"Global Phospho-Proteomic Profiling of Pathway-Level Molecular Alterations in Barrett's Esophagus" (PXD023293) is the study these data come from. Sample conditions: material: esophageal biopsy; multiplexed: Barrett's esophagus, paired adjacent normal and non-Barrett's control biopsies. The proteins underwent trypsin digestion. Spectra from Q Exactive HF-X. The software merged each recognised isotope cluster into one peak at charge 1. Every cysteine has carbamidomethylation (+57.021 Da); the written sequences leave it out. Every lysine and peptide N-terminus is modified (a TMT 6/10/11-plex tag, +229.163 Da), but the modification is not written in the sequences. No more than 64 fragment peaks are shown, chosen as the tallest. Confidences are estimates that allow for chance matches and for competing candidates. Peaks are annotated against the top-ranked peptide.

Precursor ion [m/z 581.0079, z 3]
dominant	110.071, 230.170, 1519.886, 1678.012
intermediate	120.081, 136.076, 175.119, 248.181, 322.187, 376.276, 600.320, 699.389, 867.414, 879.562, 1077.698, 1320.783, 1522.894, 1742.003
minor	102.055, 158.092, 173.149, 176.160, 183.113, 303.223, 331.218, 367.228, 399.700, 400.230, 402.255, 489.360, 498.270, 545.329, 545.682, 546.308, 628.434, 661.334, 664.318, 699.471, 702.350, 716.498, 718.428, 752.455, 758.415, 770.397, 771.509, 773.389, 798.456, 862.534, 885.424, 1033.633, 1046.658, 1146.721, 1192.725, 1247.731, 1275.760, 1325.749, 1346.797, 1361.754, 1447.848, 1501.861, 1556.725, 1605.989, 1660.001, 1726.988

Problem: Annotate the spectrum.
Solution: 175.119: y1+ +R; 716.498: y4+ +ALK; 879.562: y5+ +Y; 1077.698: y7+ +VV; 1192.725: y8+ +D; 331.218: b1+ +T; 402.255: b2+ +A; 664.318: b4+ +M[+15.9949]D; 158.092: y1-NH3+; 628.434: y3-NH3+; 699.471: y4-NH3+; 862.534: y5-NH3+; 1275.760: y9-CH4SO+; 1346.797: y10-CH4SO+; 600.320: b4-CH4SO+; 699.389: b5-CH4SO+; 798.456: b6-CH4SO+; 303.223: a1+; 136.076: immonium Y; 230.170: cleaved tag

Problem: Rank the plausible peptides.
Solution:
- TAM[+15.9949]DVVYALKR | confident, 99%

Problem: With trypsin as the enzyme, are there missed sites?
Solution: Cleavage did not occur after K10; the total is 1.

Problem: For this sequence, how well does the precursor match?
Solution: Theoretical m/z = 581.0076, thus error = +0.5 ppm.

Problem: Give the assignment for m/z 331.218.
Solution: The peak at m/z 331.218 comes from b1+, that is, the first residue (T), charge 1+.